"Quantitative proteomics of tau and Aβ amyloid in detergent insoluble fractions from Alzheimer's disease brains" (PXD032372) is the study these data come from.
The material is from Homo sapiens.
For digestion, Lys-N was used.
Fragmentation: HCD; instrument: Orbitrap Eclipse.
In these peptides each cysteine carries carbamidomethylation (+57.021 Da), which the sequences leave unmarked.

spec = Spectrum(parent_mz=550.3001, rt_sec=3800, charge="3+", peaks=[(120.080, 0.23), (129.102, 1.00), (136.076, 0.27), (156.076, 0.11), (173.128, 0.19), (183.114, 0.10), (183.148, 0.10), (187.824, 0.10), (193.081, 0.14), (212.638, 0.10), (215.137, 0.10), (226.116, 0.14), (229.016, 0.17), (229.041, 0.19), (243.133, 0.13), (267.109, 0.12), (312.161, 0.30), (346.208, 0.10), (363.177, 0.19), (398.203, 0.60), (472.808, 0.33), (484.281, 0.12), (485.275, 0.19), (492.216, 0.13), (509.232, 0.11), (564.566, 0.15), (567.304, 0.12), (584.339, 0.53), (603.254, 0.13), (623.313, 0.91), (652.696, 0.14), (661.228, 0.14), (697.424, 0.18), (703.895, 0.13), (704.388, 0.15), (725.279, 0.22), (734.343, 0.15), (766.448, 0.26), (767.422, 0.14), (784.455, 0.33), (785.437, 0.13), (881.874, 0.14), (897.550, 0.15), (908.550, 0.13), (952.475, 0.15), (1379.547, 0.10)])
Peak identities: 226.116: PQ internal, 243.133: y2-H2O+, 267.109: HE internal, 312.161: y5++, 363.177: PQH internal, 398.203: y3+, 485.275: b4+, 492.216: EPQH internal, 509.232: y4-NH3+, 584.339: b5+, 623.313: y5+, 697.424: b6+, 734.343: y6-H2O+, 766.448: b7-H2O+, 767.422: b7-NH3+, 784.455: b7+, 952.475: y8+
Ranking:
#1 KVEQVLSLEPQHEL (firm)
Theoretical neutral mass: 1647.8832 Da
Precursor error: -2.9 ppm
Share of listed intensity explained: 47%
Bonds covered: 6 of 13
Observed mass: 1647.878 Da
Residues whose order the peaks leave open: K1-Q4, L8-E9, P10-Q11, H12-L14